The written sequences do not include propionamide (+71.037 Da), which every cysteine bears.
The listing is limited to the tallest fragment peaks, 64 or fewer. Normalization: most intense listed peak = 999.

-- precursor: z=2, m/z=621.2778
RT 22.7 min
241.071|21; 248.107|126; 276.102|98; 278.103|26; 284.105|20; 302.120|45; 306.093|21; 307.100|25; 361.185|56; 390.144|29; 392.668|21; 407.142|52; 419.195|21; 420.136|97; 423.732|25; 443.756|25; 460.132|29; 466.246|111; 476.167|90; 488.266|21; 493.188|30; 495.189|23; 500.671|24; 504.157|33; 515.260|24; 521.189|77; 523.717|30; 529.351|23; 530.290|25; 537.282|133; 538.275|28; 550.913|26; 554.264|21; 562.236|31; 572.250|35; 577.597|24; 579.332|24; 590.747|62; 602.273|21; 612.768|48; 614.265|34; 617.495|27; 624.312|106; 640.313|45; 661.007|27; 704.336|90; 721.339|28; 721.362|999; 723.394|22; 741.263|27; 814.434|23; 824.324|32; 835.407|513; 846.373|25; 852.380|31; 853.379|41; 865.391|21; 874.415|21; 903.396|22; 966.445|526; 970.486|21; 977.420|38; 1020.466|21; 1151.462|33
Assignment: TCMNPSAYQR
Confidence in the match: high, 99%
Modified residues: only the fixed ones
Chemical formula: C50H80N16O17S2
Monoisotopic mass: 1240.5329 Da
Error: +6.6 ppm
Matched intensity: 71%
Cleavages seen: 6 of 9
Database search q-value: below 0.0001
Species: Homo sapiens
Neutral mass: 1240.541 Da
Cleavage: one end was not made by the enzyme
Order taken from the database: T1-C2, Y8-R10
Fragment assignments: {"a2": 248.107, "b2": 276.102, "int CM": 306.093, "y6++": 361.185, "b3": 407.142, "int PSAY": 419.195, "int CMN": 420.136, "y3": 466.246, "a4": 493.188, "b4-NH3": 504.157, "b4": 521.189, "y4": 537.282, "y9-NH3++": 562.236, "precursor-NH3++": 612.768, "y5": 624.312, "y6-NH3": 704.336, "y6": 721.362, "y7": 835.407, "y8": 966.445}

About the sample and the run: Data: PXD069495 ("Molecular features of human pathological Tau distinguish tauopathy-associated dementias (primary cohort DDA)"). The sample derives from Homo sapiens. Recorded for this sample: material: cerebral cortex; clinical group: chronic traumatic encephalopathy; extract: sarkosyl-insoluble fraction. Proteins were subjected to digestion with trypsin. Instrument used: timsTOF Pro.